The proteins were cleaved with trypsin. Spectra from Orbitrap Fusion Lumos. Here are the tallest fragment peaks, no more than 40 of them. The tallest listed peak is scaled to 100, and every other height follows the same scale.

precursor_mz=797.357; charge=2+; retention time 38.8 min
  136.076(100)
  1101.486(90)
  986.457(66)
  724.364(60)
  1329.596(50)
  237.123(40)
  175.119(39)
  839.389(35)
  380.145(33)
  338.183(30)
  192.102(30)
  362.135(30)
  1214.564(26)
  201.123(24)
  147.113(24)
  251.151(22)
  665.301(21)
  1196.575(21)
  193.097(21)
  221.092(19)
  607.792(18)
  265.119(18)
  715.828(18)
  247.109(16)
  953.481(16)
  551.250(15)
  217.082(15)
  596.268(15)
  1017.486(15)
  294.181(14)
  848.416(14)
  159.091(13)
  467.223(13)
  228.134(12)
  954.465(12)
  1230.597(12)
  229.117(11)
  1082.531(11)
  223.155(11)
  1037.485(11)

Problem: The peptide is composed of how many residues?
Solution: It has 12 residues.

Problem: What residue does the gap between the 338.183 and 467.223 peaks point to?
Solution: Gap of 129.040 observed, consistent with residue mass 129.043 for glutamate (E).

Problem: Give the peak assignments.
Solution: y(1) = 175.12, y(2) = 338.18, y(3) = 467.22, y(4) = 596.27, y(5) = 724.36, y(6) = 839.39, y(7) = 986.46, y(8) = 1101.49, y(8)^2+ = 551.25, y(9) = 1214.56, y(9)^2+ = 607.79, y(10) = 1329.60, y(10)^2+ = 665.30, y(11)^2+ = 715.83, b(2) = 265.12, b(3) = 380.15, b(2)-H2O = 247.11, b(3)-H2O = 362.14, a(2) = 237.12, int(DI-CO) = 201.12, int(TD) = 217.08, int(DI) = 229.12, immonium Y = 136.08

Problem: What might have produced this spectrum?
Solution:
- YTDIDFDKEEYR [0.99]

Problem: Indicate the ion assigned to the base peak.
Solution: It is immonium Y at m/z 136.076: the immonium ion of tyrosine.

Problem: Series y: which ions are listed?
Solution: y1, y2, y3, y4, y5, y6, y7, y8, y9, y10 and y11.

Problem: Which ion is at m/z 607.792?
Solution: The ion y(9)^2+ accounts for m/z 607.792: the last 9 residues (IDFDKEEYR), charge 2+.

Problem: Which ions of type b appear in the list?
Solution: b2 and b3.